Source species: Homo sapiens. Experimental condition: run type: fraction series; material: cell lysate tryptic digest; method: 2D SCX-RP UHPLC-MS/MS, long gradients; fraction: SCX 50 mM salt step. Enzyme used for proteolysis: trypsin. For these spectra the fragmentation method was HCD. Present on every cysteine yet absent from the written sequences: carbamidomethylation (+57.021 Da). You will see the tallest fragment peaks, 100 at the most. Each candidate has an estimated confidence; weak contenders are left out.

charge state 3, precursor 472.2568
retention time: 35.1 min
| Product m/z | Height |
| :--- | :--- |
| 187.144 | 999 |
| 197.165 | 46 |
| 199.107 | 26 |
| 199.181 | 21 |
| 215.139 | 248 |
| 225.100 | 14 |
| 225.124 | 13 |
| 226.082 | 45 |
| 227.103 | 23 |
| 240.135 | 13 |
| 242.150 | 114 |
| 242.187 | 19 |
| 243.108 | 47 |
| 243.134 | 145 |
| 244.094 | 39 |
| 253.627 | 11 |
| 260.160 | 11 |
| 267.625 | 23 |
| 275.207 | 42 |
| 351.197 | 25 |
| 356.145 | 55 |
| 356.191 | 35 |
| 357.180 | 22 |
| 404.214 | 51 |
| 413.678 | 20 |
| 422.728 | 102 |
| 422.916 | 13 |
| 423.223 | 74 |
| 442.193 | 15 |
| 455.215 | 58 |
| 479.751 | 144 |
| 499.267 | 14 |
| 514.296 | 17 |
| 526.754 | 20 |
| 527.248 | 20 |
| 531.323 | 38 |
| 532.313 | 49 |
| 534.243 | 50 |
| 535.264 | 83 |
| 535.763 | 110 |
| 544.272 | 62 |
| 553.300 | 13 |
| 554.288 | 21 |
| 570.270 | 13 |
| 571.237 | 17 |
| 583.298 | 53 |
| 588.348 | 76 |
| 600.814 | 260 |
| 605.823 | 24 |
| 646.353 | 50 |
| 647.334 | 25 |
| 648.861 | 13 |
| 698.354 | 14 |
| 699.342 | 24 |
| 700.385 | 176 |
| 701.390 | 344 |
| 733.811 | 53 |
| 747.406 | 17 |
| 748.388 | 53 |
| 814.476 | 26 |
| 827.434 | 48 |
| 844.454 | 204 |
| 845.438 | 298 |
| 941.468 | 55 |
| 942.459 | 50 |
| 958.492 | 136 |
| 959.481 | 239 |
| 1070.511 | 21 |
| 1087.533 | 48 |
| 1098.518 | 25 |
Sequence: TIIQ(deam)NPTDQQKK - fair or TIIQNPTDQ(deam)QKK - speculative or TIIQN(deam)PTDQQKK - speculative or TIIQNPTDQQ(deam)KK - speculative
Organism: Homo sapiens | Precursor neutral mass: 1413.749 Da
Ions assigned under the best match:
m/z 275.207: y2+
m/z 531.323: y4+
m/z 646.353: y5+
m/z 747.406: y6+
m/z 844.454: y7+
m/z 422.728: y7++
m/z 958.492: y8+
m/z 479.751: y8++
m/z 1087.533: y9+
m/z 544.272: y9++
m/z 600.814: y10++
m/z 215.139: b2+
m/z 514.296: y4-NH3+
m/z 941.468: y8-NH3+
m/z 1070.511: y9-NH3+
m/z 535.264: y9-H2O++
m/z 535.763: y9-NH3++
m/z 553.300: b5-H2O+
m/z 554.288: b5-NH3+
m/z 187.144: a2+
m/z 199.107: PT internal
m/z 243.134: IQ(deam) internal
m/z 244.094: Q(deam)N internal
m/z 442.193: Q(deam)NPT internal